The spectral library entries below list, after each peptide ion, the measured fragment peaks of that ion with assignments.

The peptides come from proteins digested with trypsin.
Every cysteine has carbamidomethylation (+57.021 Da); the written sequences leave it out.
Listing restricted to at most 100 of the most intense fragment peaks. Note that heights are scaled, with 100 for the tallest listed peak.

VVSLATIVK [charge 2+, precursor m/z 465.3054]
104.053 11
110.071 2
120.081 4
129.102 8 y1-H2O
130.086 6 y1-NH3
136.075 2
147.113 12 y1
169.133 3
171.149 100 a2
172.115 31
173.092 2
173.128 8
175.119 2
185.092 2
185.165 2
187.107 3
187.144 2
199.144 27 b2
201.123 8
213.087 16
215.139 5
217.136 79
227.175 2
228.170 2 y2-H2O
245.131 10
246.181 13 y2
248.160 9
268.165 10 b3-H2O
272.159 7 int. SLA
282.180 2
286.175 7 b3
298.175 2
314.207 2 y6-NH3^2+
326.170 28
328.187 2
337.186 2
343.234 2
343.707 31
355.197 24
359.264 7 y3
361.244 9
373.207 17 int. SLAT
381.249 2 b4-H2O
385.244 2 int. ATIV
397.243 2
411.259 6
427.219 2
436.254 2
439.254 10
440.284 4
450.270 6
454.265 5
458.297 4
460.312 11 y4
468.281 19
474.327 14
486.291 6
522.291 5
531.348 14 y5
540.301 4
549.338 2
567.349 5
585.358 2
589.354 12
644.432 8 y6
668.396 3
686.406 62
713.454 3 y7-H2O
731.464 71 y7
741.449 2
799.494 2
812.523 2 y8-H2O
830.532 10 y8
Probability correct: 99%

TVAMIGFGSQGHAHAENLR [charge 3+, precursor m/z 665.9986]
101.071 4 Q immonium
110.072 4 H immonium
120.081 9 F immonium
127.087 8
128.107 3
129.102 10
136.076 3
173.128 85 a2
175.090 15 int. AM-CO
175.118 14 y1
197.128 3
199.180 30
201.123 59 b2
203.084 11 int. AM
210.025 4
217.136 8
227.175 18
242.149 2
272.160 57 b3
326.242 3
327.202 4
359.027 11
375.206 4 a4
385.190 3 b4-H2O
399.206 2
402.244 9 y3
403.200 11 b4
439.206 2
502.752 8 y9^2+
504.188 3
531.288 4 y4
553.724 3
567.287 4
602.326 21 y5
610.298 8 y11^2+
629.806 3 y12-H2O^2+
638.328 3
638.808 26 y12^2+
671.289 4
695.347 21
707.569 3
712.344 27 y13^2+
723.829 3
731.846 18 y14-H2O^2+
739.385 26 y6
740.853 100 y14^2+
742.327 3
788.387 3 y15-H2O^2+
788.888 3 y15-NH3^2+
789.376 3
797.394 48 y15^2+
810.418 28 y7
862.917 17 y16^2+
889.932 4
890.422 3
898.432 35 y17^2+
899.926 3
947.478 10 y8
1004.500 18 y9
1007.373 34
1106.438 45
1132.559 4 y10
1276.613 4 y12
1480.691 4 y14
Probability correct: 99%

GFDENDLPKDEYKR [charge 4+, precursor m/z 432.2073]
101.071 9
102.055 6 E immonium
110.071 6
120.081 100 F immonium
127.087 3
129.066 6
129.102 38
130.086 9
131.081 15
136.076 14 Y immonium
147.113 18
157.061 3
158.092 5 y1-NH3
159.076 13
171.113 3
171.149 17
173.128 2
175.119 28 y1
177.093 3
177.102 78 a2
181.060 15
183.113 5
185.056 5
185.165 2
186.123 7
187.071 2
199.071 7
199.144 5
200.139 2
201.123 10
203.066 6
205.097 9 b2
208.953 7
210.950 11
211.107 2
214.644 21
217.082 32 int. DE-CO
226.155 9 int. PK
228.133 3
230.076 12 int. ND
233.642 7 y3^2+
242.149 2
245.076 12 int. DE
245.124 2
248.160 8
249.159 2
262.151 3
288.203 7
290.146 11
310.176 8
319.161 7
320.918 3
322.916 2
332.109 2
341.110 5 int. DEN-H2O
341.182 5 int. PKD
343.162 3 int. NDL
358.691 2
359.120 2 int. DEN
361.245 2
362.026 11
375.236 7
387.202 7
389.216 2
401.287 7
405.172 5
414.864 5
419.724 8 y6^2+
423.259 5
458.272 2
466.277 7 y3
468.250 53 y7^2+
488.318 3
518.258 8
522.270 5
524.792 14 y8^2+
532.327 11
551.252 5
574.774 2
575.352 11
581.790 2
582.304 7 y9^2+
595.319 9 y4
621.342 2
630.323 2 y10-H2O^2+
630.814 3 y10-NH3^2+
631.316 5
636.370 5
639.328 19 y10^2+
647.353 6
664.333 14
695.344 2
704.395 15
710.345 24 y5
733.389 7
734.383 9
750.414 16
791.407 11
838.442 8 y6
935.493 27 y7
Probability correct: 99%